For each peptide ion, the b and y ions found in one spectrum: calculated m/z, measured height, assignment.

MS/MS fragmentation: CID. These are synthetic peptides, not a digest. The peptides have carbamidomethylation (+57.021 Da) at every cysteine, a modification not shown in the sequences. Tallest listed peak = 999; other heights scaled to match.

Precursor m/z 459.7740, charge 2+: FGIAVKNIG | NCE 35
189.123 42 <y2>
205.097 149 <b2>
303.166 21 <y3>
318.181 361 <b3>
357.729 234 <y7^2>
365.716 42 <b7^2>
389.218 319 <b4>
422.258 595 <b8^2>
431.261 468 <y4>
488.287 319 <b5>
530.330 574 <y5>
601.367 999 <y6>
616.382 42 <b6>
714.451 191 <y7>
730.425 276 <b7>
771.472 64 <y8>

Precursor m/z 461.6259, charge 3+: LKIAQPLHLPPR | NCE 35
175.119 30 <y1>
242.186 110 <b2>
310.187 40 <y5^2>
355.270 50 <b3>
369.224 140 <y3>
415.256 80 <y7^2>
426.307 20 <b4>
451.285 70 <b8^2>
479.285 20 <y8^2>
482.309 60 <y4>
507.827 60 <b9^2>
514.804 120 <y9^2>
554.366 20 <b5>
571.346 999 <y10^2>
619.367 40 <y5>
635.393 20 <y11^2>
764.503 10 <b7>
829.504 50 <y7>

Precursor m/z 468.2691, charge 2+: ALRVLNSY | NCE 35
182.081 440 <y1>
185.128 70 <b2>
220.653 20 <b4^2>
269.113 609 <y2>
334.216 20 <b6^2>
341.230 340 <b3>
377.732 200 <b7^2>
383.156 450 <y3>
432.751 20 <y7^2>
440.298 180 <b4>
496.240 50 <y4>
553.382 999 <b5>
595.309 230 <y5>
667.425 799 <b6>
751.410 170 <y6>
754.457 799 <b7>

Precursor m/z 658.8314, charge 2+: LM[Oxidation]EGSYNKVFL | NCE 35
261.127 80 <b2>
279.170 529 <y2>
378.239 20 <y3>
390.169 50 <b3>
447.191 20 <b4>
470.216 40 <b8^2>
506.334 90 <y4>
519.750 240 <b9^2>
528.772 20 <y9^2>
534.223 90 <b5>
593.284 669 <b10^2>
602.289 100 <y10^2>
620.377 50 <y5>
697.286 40 <b6>
783.440 50 <y6>
811.329 60 <b7>
870.472 40 <y7>
927.493 70 <y8>
939.424 130 <b8>
1038.492 999 <b9>
1056.536 210 <y9>
1185.561 50 <b10>

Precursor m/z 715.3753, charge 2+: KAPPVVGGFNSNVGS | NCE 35
262.140 10 <y3>
463.215 10 <y5>
493.313 170 <b5>
577.258 40 <y6>
584.809 90 <b12^2>
592.382 250 <b6>
634.343 999 <b13^2>
649.403 80 <b7>
662.854 380 <b14^2>
706.425 460 <b8>
781.348 10 <y8>
838.369 180 <y9>
853.493 70 <b9>
937.437 160 <y10>
967.536 70 <b10>
1054.568 30 <b11>
1133.559 20 <y12>
1168.611 80 <b12>
1230.611 360 <y13>
1267.679 30 <b13>

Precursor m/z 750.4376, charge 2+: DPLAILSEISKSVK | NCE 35
246.181 10 <y2>
326.171 130 <b3>
333.213 90 <y3>
395.737 40 <y7^2>
397.208 320 <b4>
461.308 40 <y4>
495.795 10 <y9^2>
510.292 270 <b5>
548.340 100 <y5>
552.337 30 <y10^2>
587.856 100 <y11^2>
623.376 240 <b6>
627.851 10 <b12^2>
644.398 100 <y12^2>
661.424 130 <y6>
692.924 999 <y13^2>
710.408 80 <b7>
790.467 150 <y7>
839.451 50 <b8>
877.499 599 <y8>
952.535 110 <b9>
990.583 639 <y9>
1039.567 60 <b10>
1103.667 390 <y10>
1167.662 20 <b11>
1174.704 170 <y11>
1254.694 50 <b12>
1287.788 20 <y12>
1353.762 50 <b13>

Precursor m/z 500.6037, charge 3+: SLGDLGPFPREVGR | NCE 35
201.123 120 <b2>
258.145 10 <b3>
357.206 10 <y6^2>
373.172 40 <b4>
479.267 60 <y8^2>
486.256 60 <b5>
507.778 160 <y9^2>
543.277 10 <b6>
564.320 120 <y10^2>
621.833 70 <y11^2>
650.344 999 <y12^2>